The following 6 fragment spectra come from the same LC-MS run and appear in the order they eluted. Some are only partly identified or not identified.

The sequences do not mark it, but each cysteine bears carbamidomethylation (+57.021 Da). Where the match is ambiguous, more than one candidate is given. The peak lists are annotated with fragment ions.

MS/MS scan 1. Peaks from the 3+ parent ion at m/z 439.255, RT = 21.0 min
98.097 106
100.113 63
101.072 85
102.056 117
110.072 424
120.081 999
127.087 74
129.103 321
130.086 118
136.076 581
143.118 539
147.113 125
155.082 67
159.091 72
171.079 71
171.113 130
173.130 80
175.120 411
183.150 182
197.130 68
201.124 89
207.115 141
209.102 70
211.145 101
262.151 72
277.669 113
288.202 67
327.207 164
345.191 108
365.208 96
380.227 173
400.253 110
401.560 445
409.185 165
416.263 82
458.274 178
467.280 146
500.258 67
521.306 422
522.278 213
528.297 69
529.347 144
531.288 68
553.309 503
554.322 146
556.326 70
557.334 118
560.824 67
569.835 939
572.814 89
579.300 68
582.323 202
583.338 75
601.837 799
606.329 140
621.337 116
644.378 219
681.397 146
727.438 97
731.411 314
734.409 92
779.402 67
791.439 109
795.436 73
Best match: unidentified
Observed mass: 1314.743 Da

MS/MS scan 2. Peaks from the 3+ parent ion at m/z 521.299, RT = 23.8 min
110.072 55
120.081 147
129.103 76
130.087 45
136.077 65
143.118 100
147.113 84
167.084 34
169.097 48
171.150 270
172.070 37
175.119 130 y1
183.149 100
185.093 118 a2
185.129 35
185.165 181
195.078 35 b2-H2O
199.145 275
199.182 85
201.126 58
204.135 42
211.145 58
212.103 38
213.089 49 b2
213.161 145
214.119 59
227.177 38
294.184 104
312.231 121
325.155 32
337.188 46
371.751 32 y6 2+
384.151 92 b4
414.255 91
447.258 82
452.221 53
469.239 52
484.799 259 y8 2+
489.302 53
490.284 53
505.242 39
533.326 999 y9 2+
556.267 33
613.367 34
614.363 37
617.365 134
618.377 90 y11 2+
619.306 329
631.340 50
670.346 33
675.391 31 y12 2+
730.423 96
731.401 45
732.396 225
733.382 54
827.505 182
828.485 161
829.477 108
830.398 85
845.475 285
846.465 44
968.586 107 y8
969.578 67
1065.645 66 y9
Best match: DPNGLPPEAQK[+28.0313]IVR
Match confidence: likely
Observed mass: 1560.875 Da

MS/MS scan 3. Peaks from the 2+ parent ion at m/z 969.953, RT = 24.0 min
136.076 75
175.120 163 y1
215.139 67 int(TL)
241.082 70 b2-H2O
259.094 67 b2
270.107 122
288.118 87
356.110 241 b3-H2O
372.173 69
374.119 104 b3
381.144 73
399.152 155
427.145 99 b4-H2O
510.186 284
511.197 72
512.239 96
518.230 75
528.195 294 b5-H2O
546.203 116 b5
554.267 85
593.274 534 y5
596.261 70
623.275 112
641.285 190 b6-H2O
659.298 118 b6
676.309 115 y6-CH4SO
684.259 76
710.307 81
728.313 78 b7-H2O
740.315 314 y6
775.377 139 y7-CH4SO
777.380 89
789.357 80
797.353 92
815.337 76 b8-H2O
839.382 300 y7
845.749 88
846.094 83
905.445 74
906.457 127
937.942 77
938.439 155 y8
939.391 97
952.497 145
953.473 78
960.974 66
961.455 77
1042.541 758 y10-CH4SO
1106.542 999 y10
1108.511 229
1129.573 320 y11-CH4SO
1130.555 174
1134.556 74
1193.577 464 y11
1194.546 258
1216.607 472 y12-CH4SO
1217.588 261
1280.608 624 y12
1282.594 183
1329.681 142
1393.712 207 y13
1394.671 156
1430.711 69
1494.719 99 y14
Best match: EEDATLSSPAVVM[+15.9949]PTM[+31.9898]GR
Match confidence: very likely
Chemical formula: C78H131N21O32S2; Share of listed intensity explained: 63%; Bond coverage: 12 of 17; Organism: Homo sapiens; Observed mass: 1937.891 Da

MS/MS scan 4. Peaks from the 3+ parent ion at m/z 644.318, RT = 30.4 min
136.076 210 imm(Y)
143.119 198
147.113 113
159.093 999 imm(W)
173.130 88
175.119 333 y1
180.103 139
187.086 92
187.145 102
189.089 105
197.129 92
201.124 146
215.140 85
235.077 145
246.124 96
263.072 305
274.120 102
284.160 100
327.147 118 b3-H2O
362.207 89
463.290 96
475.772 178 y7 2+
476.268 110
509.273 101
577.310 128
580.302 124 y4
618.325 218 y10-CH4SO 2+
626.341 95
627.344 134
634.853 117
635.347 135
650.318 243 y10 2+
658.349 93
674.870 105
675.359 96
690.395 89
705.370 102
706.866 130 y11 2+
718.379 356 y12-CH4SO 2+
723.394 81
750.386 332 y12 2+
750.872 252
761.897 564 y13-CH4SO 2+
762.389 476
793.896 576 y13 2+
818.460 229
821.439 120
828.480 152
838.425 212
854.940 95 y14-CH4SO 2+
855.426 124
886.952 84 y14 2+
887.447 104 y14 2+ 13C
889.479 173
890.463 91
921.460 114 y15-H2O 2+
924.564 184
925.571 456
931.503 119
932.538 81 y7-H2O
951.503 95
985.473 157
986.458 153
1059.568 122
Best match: ASWSSLSM[+15.9949]DEK[+14.0157]VELYR
Match confidence: long shot
Other contenders: ASWSSLSM[+15.9949]DE[+14.0157]KVELYR (long shot)
Observed mass: 1929.932 Da

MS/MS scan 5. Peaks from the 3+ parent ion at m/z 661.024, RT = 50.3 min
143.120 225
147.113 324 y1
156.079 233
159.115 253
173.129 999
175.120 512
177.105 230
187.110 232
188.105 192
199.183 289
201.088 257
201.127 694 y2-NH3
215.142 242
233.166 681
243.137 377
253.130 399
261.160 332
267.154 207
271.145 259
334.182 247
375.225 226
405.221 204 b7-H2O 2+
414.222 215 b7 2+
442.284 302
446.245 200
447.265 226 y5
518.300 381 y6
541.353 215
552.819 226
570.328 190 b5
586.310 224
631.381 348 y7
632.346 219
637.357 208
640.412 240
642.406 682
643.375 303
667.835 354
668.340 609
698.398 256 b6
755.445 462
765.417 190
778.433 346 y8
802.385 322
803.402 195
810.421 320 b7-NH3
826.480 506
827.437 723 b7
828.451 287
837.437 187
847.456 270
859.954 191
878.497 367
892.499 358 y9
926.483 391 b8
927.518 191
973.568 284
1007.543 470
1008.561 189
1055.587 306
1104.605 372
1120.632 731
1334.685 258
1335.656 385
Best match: AK[+28.0313]DINQEVYNFLATAGAK
Match confidence: likely
Observed mass: 1980.050 Da

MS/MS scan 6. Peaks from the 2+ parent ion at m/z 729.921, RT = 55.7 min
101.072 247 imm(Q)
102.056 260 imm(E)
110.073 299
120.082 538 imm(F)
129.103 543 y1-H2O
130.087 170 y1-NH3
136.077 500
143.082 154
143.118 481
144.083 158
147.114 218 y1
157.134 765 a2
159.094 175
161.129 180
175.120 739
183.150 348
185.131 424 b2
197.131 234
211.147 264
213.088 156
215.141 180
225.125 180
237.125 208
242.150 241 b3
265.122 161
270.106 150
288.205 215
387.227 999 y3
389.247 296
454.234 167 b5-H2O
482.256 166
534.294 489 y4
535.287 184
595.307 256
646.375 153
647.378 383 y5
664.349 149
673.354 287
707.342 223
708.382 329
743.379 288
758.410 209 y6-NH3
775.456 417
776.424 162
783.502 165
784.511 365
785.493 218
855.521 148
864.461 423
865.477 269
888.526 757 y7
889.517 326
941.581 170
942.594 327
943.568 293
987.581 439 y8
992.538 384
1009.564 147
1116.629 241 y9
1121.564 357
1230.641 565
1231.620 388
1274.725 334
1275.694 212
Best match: ALGTEVIQLFPE[+14.0157]K
Match confidence: likely
Other contenders: ALGTEVIQLFPEK[+14.0157] (long shot)
Organism: Homo sapiens; Observed mass: 1457.827 Da

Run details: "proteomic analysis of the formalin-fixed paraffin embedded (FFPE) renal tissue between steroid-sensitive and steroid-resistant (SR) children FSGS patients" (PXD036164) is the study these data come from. The origin of the sample is Homo sapiens. Pediatric focal segmental glomerulosclerosis patients were compared by steroid response to find proteins and pathways linked to steroid resistance. Formalin-fixed paraffin-embedded renal biopsies from steroid-sensitive and steroid-resistant patients were profiled by label-free LC-MS/MS proteomics. Sample details: material: kidney biopsy, formalin-fixed paraffin-embedded; clinical group: focal segmental glomerulosclerosis (children). The digest was prepared with trypsin. Fragmentation by HCD; spectra measured on Q Exactive HF.